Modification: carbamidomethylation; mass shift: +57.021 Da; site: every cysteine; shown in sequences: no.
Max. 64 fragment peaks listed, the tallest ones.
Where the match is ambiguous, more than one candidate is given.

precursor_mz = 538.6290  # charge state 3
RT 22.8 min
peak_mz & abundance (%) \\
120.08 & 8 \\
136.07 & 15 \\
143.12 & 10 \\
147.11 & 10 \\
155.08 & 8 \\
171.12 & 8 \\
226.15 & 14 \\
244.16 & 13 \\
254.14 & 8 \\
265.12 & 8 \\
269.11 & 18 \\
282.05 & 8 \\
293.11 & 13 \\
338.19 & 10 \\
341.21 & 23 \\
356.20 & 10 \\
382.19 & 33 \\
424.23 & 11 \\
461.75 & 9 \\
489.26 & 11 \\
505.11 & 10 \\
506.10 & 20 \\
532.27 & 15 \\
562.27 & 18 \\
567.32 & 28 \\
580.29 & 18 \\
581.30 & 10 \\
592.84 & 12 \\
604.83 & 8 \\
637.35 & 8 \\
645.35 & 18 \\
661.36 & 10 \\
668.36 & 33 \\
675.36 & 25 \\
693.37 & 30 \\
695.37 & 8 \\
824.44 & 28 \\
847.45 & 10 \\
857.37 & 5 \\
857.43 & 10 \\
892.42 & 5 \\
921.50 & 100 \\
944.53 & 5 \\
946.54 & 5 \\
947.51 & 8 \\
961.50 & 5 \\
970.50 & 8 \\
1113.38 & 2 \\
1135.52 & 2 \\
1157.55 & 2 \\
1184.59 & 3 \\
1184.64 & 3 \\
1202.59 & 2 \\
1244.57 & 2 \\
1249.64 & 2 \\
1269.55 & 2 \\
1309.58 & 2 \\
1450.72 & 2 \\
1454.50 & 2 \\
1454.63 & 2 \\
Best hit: MHIPTLPGVTPEPPK [99%]
PTMs: none | Elemental formula: C74H120N18O20S | Monoisotopic mass: 1612.8647 Da | Mass error: +0.3 ppm | Matched intensity: 59% | Backbone bonds with an ion: 11 of 14 | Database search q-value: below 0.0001 | Residues the ladder does not order: M1-H2, P4-T5, P11-E12
Assignments: 147.11 y1, 155.08 int(PG), 226.15 y2-H2O, 244.16 y2, 269.11 b2, 338.19 b6-H2O++, 341.21 y3, 382.19 b3, 424.23 b8++, 562.27 b5-H2O, 567.32 y5, 580.29 b5, 668.36 y6, 675.36 b6-H2O, 693.37 b6, 824.44 y8, 847.45 b8, 921.50 y9

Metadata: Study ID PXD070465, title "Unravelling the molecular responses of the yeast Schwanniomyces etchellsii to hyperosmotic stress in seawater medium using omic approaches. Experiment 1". Experimental condition: organism: Schwanniomyces etchellsii; strain: CECT 11406; material: yeast cells. The digest was prepared with trypsin. The peptides were measured on TripleTOF 6600+.